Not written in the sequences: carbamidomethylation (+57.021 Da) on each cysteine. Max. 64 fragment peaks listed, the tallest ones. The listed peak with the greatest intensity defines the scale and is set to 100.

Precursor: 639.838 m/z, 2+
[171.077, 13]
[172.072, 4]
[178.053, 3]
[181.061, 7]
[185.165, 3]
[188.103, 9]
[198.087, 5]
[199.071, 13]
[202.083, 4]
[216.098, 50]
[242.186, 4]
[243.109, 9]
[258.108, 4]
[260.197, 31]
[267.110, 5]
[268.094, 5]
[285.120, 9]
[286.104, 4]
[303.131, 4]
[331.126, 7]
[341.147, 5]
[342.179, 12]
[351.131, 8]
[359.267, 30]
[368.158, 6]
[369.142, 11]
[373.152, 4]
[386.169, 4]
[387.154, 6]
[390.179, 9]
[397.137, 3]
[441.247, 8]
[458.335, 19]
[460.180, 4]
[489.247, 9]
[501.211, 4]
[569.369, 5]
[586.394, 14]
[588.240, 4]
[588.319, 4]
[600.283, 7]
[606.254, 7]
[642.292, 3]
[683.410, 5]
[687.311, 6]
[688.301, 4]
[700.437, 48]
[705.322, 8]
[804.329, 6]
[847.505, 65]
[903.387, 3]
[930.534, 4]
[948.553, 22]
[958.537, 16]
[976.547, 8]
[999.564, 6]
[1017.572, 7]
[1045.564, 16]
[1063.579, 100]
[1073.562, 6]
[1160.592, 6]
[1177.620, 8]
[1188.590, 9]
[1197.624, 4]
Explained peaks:
a2: 188.103
b2-H2O: 198.087
b2-NH3: 199.071
internal-NS: 202.083
b2: 216.098
y2-H2O: 242.186
internal-NQ: 243.109
y2: 260.197
b3-H2O: 285.120
b3-NH3: 286.104
b3: 303.131
internal-NST[Formyl]: 331.126
internal-NQV: 342.179
y3: 359.267
internal-FNQ: 390.179
internal-NQVV: 441.247
y4: 458.335
internal-FNQV: 489.247
y5-NH3: 569.369
y5: 586.394
y6-NH3: 683.410
y6: 700.437
y7: 847.505
b8-NH3: 903.387
y8-H2O: 958.537
y8: 976.547
y9-H2O: 1045.564
y9: 1063.579
y10-NH3: 1160.592
y10: 1177.620
First choice: TNST[Formyl]FNQVVLK (85%)
Modifications: formylation on T4
Elemental formula: C56H91N15O19
Calculated monoisotopic mass: 1277.6616 Da
Intensity explained: 72%
Bonds covered: 9 of 10
Stretches of unproven order: L10-K11

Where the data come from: The sample material stems from Mus musculus. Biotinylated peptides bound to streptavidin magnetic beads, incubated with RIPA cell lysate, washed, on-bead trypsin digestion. The sample: strain: EGFP-SSC cell line; material: spermatogonial stem cell lysate; treatment: H3K9me2 peptide bait; time: 48 h differentiation co-culture; extract: biotin-streptavidin peptide pull-down, on-bead digest. The proteins were cleaved with trypsin. Spectrometer: Orbitrap Fusion Lumos. The software merged each recognised isotope cluster into one peak at charge 1.